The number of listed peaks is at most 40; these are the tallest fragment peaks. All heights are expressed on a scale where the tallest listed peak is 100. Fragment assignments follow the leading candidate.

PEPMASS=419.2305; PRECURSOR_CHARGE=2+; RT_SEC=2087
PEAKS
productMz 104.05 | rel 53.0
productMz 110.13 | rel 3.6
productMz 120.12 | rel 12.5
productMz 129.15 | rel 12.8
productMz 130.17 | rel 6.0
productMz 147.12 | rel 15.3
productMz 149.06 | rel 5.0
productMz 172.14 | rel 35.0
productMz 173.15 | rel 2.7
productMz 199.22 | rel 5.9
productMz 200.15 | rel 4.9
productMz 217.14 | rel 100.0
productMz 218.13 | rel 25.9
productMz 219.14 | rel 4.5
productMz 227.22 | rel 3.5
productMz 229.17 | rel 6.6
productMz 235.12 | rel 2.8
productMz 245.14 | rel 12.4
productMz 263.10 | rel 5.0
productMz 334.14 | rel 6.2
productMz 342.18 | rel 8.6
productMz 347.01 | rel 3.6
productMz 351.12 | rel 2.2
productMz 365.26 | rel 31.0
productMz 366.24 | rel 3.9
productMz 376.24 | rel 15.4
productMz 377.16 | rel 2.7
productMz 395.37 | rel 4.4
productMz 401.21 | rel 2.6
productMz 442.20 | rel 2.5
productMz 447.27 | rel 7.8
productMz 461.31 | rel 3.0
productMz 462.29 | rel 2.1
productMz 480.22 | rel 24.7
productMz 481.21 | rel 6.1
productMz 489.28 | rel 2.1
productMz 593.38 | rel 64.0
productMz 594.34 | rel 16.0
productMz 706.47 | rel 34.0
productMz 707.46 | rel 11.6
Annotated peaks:
y1	147.12
y2	218.13
y3	365.26
y4	480.22
y5	593.38
y6	706.47
b2	245.14
y1-H2O	129.15
b2-H2O	227.22
a2	217.14
imm. F	120.12
y3 isotope	366.24
y4 isotope	481.21
y5 isotope	594.34
y6 isotope	707.46
Rank 1: MLIDFAK
Reliability: firm
Mods: none
Elemental formula: C39H64N8O10S
Mass error: -0.2 ppm
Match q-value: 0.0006
Organism: Ruminiclostridium cellulolyticum
Residues the ladder does not order: none

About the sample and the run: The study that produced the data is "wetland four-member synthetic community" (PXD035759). Recorded for this sample: organism: Ruminiclostridium cellulolyticum + Desulfovibrio vulgaris + Methanospirillum hungatei + Methanosaeta concilii; strain: H10 + Hildenborough + JF-1 + GP6; material: cells (quad-culture cell pellet); medium: modified VM medium with 10 g/L cellulose. The digest was prepared with trypsin. Spectra were recorded on LTQ Orbitrap Elite using HCD fragmentation. The fragment scans are low resolution (about ±0.5 m/z).